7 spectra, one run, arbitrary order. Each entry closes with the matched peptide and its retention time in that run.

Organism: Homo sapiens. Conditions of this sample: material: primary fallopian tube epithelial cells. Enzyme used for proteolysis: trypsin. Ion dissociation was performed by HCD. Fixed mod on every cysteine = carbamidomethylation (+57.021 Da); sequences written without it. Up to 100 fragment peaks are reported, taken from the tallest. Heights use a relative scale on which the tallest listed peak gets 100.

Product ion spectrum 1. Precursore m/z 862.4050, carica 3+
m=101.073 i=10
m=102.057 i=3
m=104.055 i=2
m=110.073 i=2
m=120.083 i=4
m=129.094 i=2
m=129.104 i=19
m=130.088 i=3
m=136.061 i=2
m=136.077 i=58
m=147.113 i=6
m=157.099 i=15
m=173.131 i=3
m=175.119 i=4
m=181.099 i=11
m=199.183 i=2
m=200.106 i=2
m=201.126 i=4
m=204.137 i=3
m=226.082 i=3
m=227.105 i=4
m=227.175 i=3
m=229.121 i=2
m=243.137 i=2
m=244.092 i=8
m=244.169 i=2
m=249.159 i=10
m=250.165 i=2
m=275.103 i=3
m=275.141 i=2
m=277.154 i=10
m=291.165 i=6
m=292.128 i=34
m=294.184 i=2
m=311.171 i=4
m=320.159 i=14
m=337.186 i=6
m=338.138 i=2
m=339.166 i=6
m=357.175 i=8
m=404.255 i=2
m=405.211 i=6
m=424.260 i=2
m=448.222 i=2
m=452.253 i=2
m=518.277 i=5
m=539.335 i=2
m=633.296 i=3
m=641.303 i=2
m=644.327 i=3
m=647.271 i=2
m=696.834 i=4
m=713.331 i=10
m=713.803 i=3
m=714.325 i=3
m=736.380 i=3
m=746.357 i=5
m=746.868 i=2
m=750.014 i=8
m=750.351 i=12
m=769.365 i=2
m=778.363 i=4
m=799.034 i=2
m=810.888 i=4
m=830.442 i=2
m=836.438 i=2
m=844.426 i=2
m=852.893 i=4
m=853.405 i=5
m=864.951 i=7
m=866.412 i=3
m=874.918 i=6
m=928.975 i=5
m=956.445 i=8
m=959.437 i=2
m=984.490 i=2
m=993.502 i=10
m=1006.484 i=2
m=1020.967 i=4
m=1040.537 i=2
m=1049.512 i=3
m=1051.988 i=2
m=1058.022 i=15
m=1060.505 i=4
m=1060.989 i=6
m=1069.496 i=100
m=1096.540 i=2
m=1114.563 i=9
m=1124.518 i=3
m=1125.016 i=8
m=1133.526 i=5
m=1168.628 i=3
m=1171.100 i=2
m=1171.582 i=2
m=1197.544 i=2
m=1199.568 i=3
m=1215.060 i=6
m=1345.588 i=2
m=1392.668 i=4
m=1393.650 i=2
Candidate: (carb)-LYQPEYQEVSTEEQREEISGK
Certainty: 99%
Assignments:
129.104 a1+
130.088 y1-NH3+
136.077 imm. Y
147.113 y1+
157.099 b1+
204.137 y2+
291.165 y3+
292.128 internal YQ
320.159 b2+
339.166 internal QEV-H2O
357.175 internal QEV
404.255 y4+
448.222 b3+
644.327 y6-H2O+
647.271 internal PEYQE
696.834 y12++
713.331 y18+++
746.357 y13++
810.888 y14++
866.412 y15-NH3++
874.918 y15++
956.445 y16++
1020.967 y17++
1060.505 y18-H2O++
1060.989 y18-NH3++
1069.496 y18++
1124.518 y19-H2O++
1125.016 y19-NH3++
1133.526 y19++
1215.060 y20++
1392.668 y12+
RT (min): 189.3

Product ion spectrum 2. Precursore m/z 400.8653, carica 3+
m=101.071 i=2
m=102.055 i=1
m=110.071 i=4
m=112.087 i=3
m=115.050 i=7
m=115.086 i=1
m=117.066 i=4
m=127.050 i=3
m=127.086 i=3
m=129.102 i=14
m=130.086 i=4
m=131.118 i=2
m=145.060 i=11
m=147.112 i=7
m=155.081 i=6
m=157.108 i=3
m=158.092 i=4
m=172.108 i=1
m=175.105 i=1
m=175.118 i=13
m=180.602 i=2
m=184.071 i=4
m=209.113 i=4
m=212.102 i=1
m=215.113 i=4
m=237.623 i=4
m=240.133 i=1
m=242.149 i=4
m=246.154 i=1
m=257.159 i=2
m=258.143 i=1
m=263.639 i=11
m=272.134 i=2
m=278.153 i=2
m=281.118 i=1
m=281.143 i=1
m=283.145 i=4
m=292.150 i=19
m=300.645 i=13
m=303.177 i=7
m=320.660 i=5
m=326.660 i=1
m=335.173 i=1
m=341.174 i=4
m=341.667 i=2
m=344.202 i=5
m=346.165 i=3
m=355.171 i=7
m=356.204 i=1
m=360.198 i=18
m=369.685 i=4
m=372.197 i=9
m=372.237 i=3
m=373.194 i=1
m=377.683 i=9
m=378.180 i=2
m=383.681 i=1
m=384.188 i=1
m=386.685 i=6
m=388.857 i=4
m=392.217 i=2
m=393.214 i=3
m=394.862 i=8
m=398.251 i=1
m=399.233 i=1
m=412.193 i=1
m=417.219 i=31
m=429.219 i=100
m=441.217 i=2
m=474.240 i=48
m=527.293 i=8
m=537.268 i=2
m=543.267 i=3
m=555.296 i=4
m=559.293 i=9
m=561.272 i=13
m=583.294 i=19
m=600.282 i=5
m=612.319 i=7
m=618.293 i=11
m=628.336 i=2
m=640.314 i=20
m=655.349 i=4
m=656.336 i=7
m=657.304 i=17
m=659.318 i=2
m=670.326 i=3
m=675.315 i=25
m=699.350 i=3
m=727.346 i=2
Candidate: RSGAGPGGSGGGGAR
Certainty: 99%
Assignments:
112.087 imm. R-NH3
115.050 internal GG
117.066 internal SG-CO
127.050 internal SG-H2O
127.086 internal GP-CO
145.060 internal SG
155.081 internal GP
157.108 y1-H2O+
158.092 y1-NH3+
175.118 y1+
180.602 y4++
209.113 y5++
212.102 internal GPG
215.113 b5++
237.623 y6++
246.154 y2+
263.639 b6++
272.134 y7-H2O++
281.143 y7++
283.145 b7-H2O++
292.150 b7++
300.645 y8-H2O++
303.177 y3+
320.660 b8++
344.202 a4+
355.171 b4-NH3+
360.198 y4+
372.197 b4+
377.683 y10-H2O++
383.681 b10-H2O++
386.685 y10++
394.862 precursor-H2O+++
412.193 b5-NH3+
417.219 y5+
429.219 b5+
474.240 y6+
543.267 y7-H2O+
555.296 a7+
561.272 y7+
583.294 b7+
600.282 y8-H2O+
612.319 a8+
618.293 y8+
640.314 b8+
657.304 y9-H2O+
675.315 y9+
699.350 a9+
727.346 b9+
RT (min): 15.4

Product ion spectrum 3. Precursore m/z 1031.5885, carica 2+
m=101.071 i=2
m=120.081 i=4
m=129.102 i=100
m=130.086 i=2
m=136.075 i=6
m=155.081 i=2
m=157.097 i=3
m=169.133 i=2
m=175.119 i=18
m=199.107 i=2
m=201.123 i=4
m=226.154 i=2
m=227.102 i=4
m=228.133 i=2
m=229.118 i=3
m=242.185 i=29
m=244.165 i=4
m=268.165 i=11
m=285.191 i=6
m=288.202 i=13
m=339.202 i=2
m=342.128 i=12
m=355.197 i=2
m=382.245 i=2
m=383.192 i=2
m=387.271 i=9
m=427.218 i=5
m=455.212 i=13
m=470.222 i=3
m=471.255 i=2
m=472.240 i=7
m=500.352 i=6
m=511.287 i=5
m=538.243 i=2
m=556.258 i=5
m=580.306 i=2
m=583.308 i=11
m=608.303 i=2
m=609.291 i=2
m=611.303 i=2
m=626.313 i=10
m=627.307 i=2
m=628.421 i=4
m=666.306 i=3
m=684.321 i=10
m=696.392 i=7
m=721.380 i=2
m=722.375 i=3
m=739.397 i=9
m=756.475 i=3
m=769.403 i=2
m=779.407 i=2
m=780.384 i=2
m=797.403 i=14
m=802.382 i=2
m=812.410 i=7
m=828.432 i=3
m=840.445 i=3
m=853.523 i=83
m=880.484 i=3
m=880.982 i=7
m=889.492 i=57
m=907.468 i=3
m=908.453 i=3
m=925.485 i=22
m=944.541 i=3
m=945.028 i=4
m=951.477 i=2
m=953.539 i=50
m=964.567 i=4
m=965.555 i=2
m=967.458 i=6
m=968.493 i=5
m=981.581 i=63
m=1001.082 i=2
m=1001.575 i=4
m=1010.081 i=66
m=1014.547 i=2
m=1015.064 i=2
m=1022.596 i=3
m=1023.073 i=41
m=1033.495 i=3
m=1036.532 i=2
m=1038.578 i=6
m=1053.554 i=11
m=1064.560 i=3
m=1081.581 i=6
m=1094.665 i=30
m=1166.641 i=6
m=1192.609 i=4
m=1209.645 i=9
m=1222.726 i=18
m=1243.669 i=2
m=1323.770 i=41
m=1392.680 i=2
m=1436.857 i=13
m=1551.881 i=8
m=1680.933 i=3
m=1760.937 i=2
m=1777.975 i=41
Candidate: (carb)-LKPEDITQIQPQQLVLR
Certainty: 99%
Assignments:
101.071 imm. Q
129.102 a1+
157.097 b1+
175.119 y1+
199.107 internal PE-CO
201.123 internal DI-CO
226.154 internal KP
227.102 internal PE
229.118 internal DI
268.165 b2-NH3+
285.191 b2+
288.202 y2+
339.202 internal IQP
342.128 internal PED
355.197 internal KPE
382.245 b3+
387.271 y3+
455.212 internal PEDI
470.222 internal KPED
471.255 internal TQIQ
500.352 y4+
511.287 b4+
556.258 internal PEDIT
608.303 b5-H2O+
609.291 b5-NH3+
626.313 b5+
684.321 internal PEDITQ
721.380 b6-H2O+
722.375 b6-NH3+
739.397 b6+
756.475 y6+
840.445 b7+
853.523 y7+
880.484 y15-H2O++
880.982 y15-NH3++
889.492 y15++
945.028 y16-NH3++
951.477 b8-NH3+
953.539 y16++
981.581 y8+
1023.073 precursor-NH3++
1064.560 b9-NH3+
1081.581 b9+
1094.665 y9+
1192.609 b10-NH3+
1209.645 b10+
1222.726 y10+
1323.770 y11+
1436.857 y12+
1551.881 y13+
1680.933 y14+
1760.937 y15-NH3+
1777.975 y15+
RT (min): 241.0

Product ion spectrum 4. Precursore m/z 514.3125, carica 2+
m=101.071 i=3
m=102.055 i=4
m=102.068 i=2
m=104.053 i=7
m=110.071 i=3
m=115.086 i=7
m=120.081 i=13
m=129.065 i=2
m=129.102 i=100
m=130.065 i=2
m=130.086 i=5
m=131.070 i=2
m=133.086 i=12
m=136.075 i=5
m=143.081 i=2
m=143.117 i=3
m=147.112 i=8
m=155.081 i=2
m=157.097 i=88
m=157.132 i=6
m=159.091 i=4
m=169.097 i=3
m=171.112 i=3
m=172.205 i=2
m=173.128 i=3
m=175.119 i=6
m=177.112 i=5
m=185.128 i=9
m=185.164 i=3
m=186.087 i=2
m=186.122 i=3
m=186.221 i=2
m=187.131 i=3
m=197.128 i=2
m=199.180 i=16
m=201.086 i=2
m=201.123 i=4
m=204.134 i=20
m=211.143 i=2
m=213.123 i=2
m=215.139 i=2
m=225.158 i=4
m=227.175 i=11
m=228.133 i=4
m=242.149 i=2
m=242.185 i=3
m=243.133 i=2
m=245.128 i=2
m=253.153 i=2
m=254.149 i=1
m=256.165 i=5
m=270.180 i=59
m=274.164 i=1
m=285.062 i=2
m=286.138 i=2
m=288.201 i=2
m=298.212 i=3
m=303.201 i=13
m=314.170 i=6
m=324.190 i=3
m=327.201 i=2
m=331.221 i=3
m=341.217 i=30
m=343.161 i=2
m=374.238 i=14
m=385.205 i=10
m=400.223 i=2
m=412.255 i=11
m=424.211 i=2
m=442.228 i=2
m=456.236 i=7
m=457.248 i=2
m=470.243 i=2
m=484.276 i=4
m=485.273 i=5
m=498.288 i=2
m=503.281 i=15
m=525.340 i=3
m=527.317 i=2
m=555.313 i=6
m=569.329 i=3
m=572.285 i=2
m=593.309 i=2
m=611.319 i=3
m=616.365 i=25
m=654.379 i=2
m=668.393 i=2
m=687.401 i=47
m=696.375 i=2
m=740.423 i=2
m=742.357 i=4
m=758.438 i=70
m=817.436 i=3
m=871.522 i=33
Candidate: (carb)-ILAALEAVGK
Certainty: 99%
Assignments:
102.055 imm. E
115.086 internal AA-CO
129.102 a1+
130.086 y1-NH3+
143.081 internal AA
143.117 internal AV-CO
147.112 y1+
157.097 b1+
157.132 internal LA-CO
171.112 internal AV
185.128 internal LA
186.122 y2-H2O+
201.086 internal EA
204.134 y2+
215.139 internal LE-CO
228.133 internal AVG
242.185 a2+
243.133 internal LE
256.165 internal LAA
270.180 b2+
303.201 y3+
314.170 internal ALE
341.217 b3+
374.238 y4+
385.205 internal AALE
412.255 b4+
485.273 y5-H2O+
503.281 y5+
525.340 b5+
616.365 y6+
654.379 b6+
687.401 y7+
740.423 y8-H2O+
758.438 y8+
871.522 y9+
RT (min): 254.3

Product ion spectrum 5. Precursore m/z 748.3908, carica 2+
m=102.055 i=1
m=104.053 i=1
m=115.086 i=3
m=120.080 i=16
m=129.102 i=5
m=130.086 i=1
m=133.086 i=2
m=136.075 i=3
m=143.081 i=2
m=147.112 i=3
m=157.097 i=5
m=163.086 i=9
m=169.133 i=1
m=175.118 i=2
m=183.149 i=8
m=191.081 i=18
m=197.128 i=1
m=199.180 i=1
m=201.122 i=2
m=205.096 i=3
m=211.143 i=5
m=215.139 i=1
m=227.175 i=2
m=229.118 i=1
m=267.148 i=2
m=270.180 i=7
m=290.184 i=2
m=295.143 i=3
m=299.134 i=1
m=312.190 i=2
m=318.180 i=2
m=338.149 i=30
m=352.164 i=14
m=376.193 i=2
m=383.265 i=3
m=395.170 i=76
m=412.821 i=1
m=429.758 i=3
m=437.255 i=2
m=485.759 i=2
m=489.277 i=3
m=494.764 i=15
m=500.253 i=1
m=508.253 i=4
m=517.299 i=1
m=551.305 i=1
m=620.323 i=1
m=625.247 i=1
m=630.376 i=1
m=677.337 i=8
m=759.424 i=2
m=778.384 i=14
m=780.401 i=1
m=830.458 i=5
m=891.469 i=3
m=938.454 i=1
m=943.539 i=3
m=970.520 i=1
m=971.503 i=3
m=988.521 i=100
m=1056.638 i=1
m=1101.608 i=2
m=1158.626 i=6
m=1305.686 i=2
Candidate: (carb)-FFGLPITGMLNSR
Certainty: 99%
Assignments:
104.053 imm. M
120.080 imm. F
163.086 a1+
175.118 y1+
183.149 internal LP-CO
191.081 b1+
197.128 internal IT-H2O
205.096 internal FG
211.143 internal LP
215.139 internal IT
312.190 internal PIT
318.180 internal FGL
338.149 b2+
376.193 y3+
395.170 b3+
485.759 y9-H2O++
489.277 y4+
494.764 y9++
500.253 internal PITGM
508.253 b4+
551.305 y10++
677.337 y6+
778.384 y7+
891.469 y8+
971.503 y9-NH3+
988.521 y9+
1101.608 y10+
1158.626 y11+
1305.686 y12+
RT (min): 257.0

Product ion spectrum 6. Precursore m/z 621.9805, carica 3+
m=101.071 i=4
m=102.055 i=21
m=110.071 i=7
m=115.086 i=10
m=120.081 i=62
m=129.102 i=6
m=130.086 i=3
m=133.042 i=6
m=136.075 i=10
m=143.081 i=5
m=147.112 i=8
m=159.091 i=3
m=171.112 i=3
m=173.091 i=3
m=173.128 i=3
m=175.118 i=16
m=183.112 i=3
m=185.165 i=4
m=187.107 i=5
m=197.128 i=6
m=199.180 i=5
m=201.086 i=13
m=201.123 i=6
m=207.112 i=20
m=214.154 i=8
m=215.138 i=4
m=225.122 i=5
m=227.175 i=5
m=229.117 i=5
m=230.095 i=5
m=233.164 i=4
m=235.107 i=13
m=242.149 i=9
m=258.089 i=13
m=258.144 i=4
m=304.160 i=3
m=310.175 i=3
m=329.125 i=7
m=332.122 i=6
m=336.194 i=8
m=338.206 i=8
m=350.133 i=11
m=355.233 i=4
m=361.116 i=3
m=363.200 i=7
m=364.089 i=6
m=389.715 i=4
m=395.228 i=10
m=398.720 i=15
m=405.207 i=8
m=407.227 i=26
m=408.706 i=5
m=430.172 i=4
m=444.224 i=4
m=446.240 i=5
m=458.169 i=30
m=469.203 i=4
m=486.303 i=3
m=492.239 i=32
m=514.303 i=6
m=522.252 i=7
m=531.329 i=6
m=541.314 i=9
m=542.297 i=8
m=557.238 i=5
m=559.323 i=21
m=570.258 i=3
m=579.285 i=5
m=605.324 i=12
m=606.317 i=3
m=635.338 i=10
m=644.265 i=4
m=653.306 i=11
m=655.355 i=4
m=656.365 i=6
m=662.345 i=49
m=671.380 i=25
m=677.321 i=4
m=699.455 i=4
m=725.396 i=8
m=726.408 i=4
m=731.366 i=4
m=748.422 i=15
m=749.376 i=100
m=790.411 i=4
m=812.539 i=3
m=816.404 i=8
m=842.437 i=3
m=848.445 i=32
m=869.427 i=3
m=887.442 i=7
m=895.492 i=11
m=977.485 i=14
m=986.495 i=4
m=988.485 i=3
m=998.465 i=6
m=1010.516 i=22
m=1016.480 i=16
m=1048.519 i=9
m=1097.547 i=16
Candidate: QLLGFPCAEVSGLSTER
Certainty: 99%
Assignments:
101.071 a1+
102.055 imm. E
120.081 imm. F
133.042 imm. C(cam)
171.112 internal LG
173.091 internal AE-CO
173.128 internal LS-CO
175.118 y1+
183.112 internal LS-H2O
187.107 internal VS
199.180 internal LL-CO
201.086 internal AE
201.123 internal LS
214.154 a2+
225.122 b2-NH3+
227.175 internal LL
229.117 internal EV
230.095 internal PC-CO
242.149 b2+
258.089 internal PC
258.144 internal SGL
304.160 y2+
329.125 internal PCA
338.206 b3-NH3+
355.233 b3+
361.116 internal CAE
395.228 b4-NH3+
405.207 y3+
458.169 internal PCAE
492.239 y4+
531.329 a5+
541.314 b5-H2O+
542.297 b5-NH3+
557.238 internal PCAEV
559.323 b5+
605.324 y5+
644.265 internal PCAEVS
653.306 y12++
662.345 y6+
731.366 y7-H2O+
749.376 y7+
816.404 b7+
848.445 y8+
869.427 b8-H2O+
887.442 b8+
977.485 y9+
988.485 a9+
998.465 b9-H2O+
1016.480 b9+
1048.519 y10+
1097.547 b10-H2O+
RT (min): 225.9

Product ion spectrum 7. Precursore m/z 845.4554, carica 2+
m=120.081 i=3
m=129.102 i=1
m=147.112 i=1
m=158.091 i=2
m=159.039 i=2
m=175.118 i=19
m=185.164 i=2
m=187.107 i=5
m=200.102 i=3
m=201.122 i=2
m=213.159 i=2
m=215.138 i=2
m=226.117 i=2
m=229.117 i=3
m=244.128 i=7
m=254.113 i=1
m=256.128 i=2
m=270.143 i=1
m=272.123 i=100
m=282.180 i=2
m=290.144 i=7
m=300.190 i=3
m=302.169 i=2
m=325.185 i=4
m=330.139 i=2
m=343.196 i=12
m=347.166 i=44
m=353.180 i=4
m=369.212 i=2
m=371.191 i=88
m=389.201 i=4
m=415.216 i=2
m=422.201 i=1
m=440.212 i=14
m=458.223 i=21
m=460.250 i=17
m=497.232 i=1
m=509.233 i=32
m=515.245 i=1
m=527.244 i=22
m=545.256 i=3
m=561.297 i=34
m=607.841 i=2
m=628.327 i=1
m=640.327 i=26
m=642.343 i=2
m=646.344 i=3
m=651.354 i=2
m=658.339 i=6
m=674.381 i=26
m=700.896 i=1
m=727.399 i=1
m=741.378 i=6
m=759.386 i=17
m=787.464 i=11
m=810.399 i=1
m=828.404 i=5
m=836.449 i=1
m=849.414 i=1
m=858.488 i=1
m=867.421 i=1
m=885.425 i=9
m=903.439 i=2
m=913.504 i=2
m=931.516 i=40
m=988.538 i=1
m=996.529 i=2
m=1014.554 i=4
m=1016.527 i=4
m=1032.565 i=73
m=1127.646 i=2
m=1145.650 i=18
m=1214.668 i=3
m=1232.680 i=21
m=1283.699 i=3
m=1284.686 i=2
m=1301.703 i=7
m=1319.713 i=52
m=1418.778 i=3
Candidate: (carb)-DLVSSLTSGLLTIGDR
Certainty: 99%
Assignments:
158.091 y1-NH3+
159.039 b1+
175.118 y1+
185.164 internal LV-CO
187.107 internal VS
201.122 internal SL
213.159 internal LV
215.138 internal LT
244.128 a2+
254.113 b2-H2O+
272.123 b2+
282.180 internal LVS-H2O
290.144 y2+
300.190 internal LVS
302.169 internal SLT
330.139 y3-NH3+
343.196 a3+
347.166 y3+
353.180 b3-H2O+
371.191 b3+
389.201 internal SSLT
440.212 b4-H2O+
458.223 b4+
460.250 y4+
527.244 b5-H2O+
545.256 b5+
561.297 y5+
607.841 y12-H2O++
640.327 b6-H2O+
651.354 y13-H2O++
658.339 b6+
674.381 y6+
741.378 b7-H2O+
759.386 b7+
787.464 y7+
828.404 b8-H2O+
836.449 precursor-H2O++
885.425 b9-H2O+
903.439 b9+
913.504 y9-H2O+
931.516 y9+
1014.554 y10-H2O+
1016.527 b10+
1032.565 y10+
1127.646 y11-H2O+
1145.650 y11+
1214.668 y12-H2O+
1232.680 y12+
1301.703 y13-H2O+
1319.713 y13+
1418.778 y14+
RT (min): 255.5